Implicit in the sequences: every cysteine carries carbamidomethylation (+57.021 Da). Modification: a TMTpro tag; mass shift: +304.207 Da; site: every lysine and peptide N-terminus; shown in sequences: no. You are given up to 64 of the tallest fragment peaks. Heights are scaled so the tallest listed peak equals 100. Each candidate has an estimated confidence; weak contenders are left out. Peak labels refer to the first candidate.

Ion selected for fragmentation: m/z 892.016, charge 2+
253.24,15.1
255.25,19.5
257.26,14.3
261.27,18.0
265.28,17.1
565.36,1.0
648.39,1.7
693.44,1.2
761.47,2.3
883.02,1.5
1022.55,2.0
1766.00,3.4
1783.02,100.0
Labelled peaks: 565.36 (y3+ +GGK); 1022.55 (y7+); 648.39 (b3+ +ETL); 761.47 (b4+ +L); 883.02 (precursor-H2O++); 1783.02 (precursor+)
Best match: ETLLSQNQGGK, fairly high
Mods: only the fixed ones
Molecular formula: C64[13C]14H133N17[15N]4O25
Explained intensity: 55%
Backbone bonds with an ion: 3 of 10
Cleavage: one end was not made by the enzyme
Order not shown by the fragments: E1-L3, S5-Q8, G9-K11

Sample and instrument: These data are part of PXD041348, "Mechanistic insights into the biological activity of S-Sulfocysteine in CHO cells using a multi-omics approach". The sample derives from Cricetulus griseus. Recorded for this sample: run type: fraction series; strain: CHO-K1 GS; material: cells; extract: tryptic peptides, high pH reversed-phase fraction; fraction: fraction 3. Peptides were produced with trypsin as the protease. Data were collected on timsTOF Pro.